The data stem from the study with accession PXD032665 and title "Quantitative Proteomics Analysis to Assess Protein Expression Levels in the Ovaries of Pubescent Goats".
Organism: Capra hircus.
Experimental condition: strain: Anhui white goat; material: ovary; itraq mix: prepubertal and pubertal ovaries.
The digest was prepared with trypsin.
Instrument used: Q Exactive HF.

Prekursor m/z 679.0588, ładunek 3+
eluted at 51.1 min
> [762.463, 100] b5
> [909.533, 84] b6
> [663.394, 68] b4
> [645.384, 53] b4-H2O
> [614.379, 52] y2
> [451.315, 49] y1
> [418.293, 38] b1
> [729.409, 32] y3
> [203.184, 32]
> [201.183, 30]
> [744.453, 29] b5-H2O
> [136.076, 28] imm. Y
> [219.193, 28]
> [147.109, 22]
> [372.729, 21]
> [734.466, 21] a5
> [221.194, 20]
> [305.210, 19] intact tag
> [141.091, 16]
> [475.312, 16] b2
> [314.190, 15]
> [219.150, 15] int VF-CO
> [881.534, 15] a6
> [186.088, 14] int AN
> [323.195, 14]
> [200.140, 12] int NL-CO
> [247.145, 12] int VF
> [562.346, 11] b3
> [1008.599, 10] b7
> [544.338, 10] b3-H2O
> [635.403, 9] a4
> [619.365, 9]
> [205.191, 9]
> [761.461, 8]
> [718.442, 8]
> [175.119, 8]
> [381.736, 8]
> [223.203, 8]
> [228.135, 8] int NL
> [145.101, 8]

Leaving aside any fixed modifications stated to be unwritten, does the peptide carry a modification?
Yes, record an iTRAQ 8-plex tag on the N-terminus and an iTRAQ 8-plex tag on K13.

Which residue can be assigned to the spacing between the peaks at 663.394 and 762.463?
It works out to 99.069, which fits valine (V) (residue mass 99.068).

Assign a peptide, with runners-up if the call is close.
[iTRAQ8plex]-LGSTVFVANLDYK[iTRAQ8plex] (very strong, 99%)

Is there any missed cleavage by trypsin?
Zero.

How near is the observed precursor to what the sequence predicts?
Computed m/z 679.0610, giving -3.2 ppm error.

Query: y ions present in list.
y1, y2 and y3.

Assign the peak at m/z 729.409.
m/z 729.409 corresponds to y3, i.e. the last 3 residues (DYK), charge 1+.